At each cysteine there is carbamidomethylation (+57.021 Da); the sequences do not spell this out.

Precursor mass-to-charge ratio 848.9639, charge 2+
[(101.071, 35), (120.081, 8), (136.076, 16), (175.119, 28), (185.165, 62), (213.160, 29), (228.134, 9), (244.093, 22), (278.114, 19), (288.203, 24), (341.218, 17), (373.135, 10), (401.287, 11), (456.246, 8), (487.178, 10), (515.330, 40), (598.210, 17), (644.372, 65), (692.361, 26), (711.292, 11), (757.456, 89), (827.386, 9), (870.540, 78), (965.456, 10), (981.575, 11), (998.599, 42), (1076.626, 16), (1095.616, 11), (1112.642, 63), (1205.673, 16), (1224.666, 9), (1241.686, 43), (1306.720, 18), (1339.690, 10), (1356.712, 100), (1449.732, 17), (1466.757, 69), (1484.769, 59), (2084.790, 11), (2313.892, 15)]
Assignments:
175.119	y1
288.203	y2
401.287	y3
515.330	y4
644.372	y5
757.456	y6
870.540	y7
998.599	y8
1112.642	y9
1241.686	y10
1356.712	y11
1484.769	y12
213.160	b2
341.218	b3
456.246	b4
827.386	b7
981.575	y8-NH3
1095.616	y9-NH3
1224.666	y10-NH3
1339.690	y11-NH3
1466.757	y12-H2O
185.165	a2
228.134	internal VQ
244.093	internal QD
373.135	internal QDE
487.178	internal QDEN
101.071	immonium Q
Assignment: LVQDENQLLENILR
Confidence: 99%
Formula: C73H125N21O25; Monoisotopic mass: 1695.9155 Da; Precursor mass error: -1.4 ppm; Cleavages seen: 12 of 13; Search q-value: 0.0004; Measured neutral mass: 1695.913 Da

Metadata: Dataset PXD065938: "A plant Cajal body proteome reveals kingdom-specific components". Material from Nicotiana benthamiana was analysed. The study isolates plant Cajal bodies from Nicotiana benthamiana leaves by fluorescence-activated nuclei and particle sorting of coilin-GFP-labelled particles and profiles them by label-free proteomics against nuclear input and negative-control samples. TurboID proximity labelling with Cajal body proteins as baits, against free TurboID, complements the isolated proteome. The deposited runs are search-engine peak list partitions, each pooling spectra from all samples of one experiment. Sample conditions: material: leaf nuclear fractions and isolated Cajal bodies; extract: fluorescence-activated sorted nuclei and particles, crosslink reversed; method: label-free, Orbitrap Exploris 480, top20 HCD; pooled peak list. The proteins were cleaved with trypsin. These are deconvoluted peaks, so an ion of higher charge, the precursor included, can appear at its 1+ m/z.